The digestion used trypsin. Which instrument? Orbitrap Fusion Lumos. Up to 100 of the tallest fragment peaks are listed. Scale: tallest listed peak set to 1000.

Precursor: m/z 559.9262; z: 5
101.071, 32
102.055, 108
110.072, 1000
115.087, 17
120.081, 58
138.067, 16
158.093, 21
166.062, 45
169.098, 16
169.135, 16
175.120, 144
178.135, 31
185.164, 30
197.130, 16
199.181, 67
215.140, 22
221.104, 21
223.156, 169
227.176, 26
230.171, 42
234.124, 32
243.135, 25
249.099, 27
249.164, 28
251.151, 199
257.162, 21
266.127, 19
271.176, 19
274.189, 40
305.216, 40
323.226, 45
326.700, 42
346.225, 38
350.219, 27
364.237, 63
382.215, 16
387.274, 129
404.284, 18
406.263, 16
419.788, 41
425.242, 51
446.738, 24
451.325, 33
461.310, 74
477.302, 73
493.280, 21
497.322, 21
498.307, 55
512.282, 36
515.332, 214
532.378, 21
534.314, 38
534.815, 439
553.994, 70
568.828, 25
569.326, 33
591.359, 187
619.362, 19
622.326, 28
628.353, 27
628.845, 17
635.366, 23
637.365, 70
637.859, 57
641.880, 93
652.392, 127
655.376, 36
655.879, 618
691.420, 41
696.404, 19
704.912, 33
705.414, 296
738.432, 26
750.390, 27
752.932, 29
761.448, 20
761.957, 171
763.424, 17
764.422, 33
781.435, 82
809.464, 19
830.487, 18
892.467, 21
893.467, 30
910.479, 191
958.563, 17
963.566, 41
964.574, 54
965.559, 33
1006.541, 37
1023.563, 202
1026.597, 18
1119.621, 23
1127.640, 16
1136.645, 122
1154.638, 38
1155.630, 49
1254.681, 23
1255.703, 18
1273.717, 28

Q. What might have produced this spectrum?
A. (+304.21)-TK(+304.21)DDLEVIHLIEEHQLVR
Probability correct: 99%

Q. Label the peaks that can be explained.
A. 175.120: y1 +R | 274.189: y2 +V | 387.274: y3 +L | 515.332: y4 +Q | 652.392: y5 +H | 326.700: y5++ | 781.435: y6 +E | 910.479: y7 +E | 1023.563: y8 +I | 512.282: y8++ | 1136.645: y9 +L | 568.828: y9++ | 1273.717: y10 +H | 425.242: y10+++ | 406.263: b1 +(+304.21)-T | 419.788: b2++ +K(+304.21) | 477.302: b3++ +D | 534.815: b4++ +D | 591.359: b5++ +L | 655.879: b6++ +E | 705.414: b7++ +V | 761.957: b8++ +I | 830.487: b9++ +H | 553.994: b9+++ | 158.093: y1-NH3 | 257.162: y2-NH3 | 497.322: y4-H2O | 498.307: y4-NH3 | 635.366: y5-NH3 | 763.424: y6-H2O | 382.215: y6-H2O++ | 892.467: y7-H2O | 446.738: y7-H2O++ | 1006.541: y8-NH3 | 1119.621: y9-NH3 | 1255.703: y10-H2O | 628.353: y10-H2O++ | 628.845: y10-NH3++ | 696.404: b7-H2O++ | 199.181: LI-CO internal | 215.140: LE-CO internal | 223.156: IH-CO internal | 227.176: LI internal | 243.135: LE internal | 251.151: IH internal | 266.127: HQ internal | 350.219: VIH internal | 364.237: IHL internal | 493.280: HLIE internal | 101.071: Q immonium | 102.055: E immonium | 110.072: H immonium | 305.216: whole tag | 569.326: y9++ iso1

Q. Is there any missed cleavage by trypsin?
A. 1, C-terminal to K2.

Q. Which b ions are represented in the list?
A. b1, b2, b3, b4, b5, b6, b7, b8 and b9.

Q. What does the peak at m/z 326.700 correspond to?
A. It is y5++ at m/z 326.700: the last 5 residues (HQLVR), charge 2+.